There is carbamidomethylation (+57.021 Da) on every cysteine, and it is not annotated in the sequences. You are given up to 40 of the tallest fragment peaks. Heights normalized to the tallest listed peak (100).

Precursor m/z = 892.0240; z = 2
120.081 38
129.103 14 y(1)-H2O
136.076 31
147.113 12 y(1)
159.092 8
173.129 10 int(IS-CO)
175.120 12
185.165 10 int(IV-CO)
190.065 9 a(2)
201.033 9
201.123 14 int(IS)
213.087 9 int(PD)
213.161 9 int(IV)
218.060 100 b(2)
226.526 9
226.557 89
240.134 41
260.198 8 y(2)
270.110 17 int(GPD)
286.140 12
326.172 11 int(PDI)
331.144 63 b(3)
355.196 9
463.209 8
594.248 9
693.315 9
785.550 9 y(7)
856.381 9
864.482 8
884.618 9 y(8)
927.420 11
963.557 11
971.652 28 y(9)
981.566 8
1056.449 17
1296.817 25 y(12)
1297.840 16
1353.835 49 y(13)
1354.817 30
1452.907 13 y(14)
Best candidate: GCIVGPDISVLSLVIIK (confidence 0.99)
Formula: C81H143N19O23S
Precursor mass error: +0.5 ppm
Intensity explained: 52%
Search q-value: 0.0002
Protein match: 40S ribosomal protein S6 (FOMPIDRAFT_1022987, S8FVF2)
Residues: 99-115

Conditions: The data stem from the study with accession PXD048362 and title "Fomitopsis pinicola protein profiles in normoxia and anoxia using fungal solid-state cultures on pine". The material is from Fomitopsis pinicola. The digest was prepared with trypsin. Spectra were acquired on Orbitrap Exploris 480.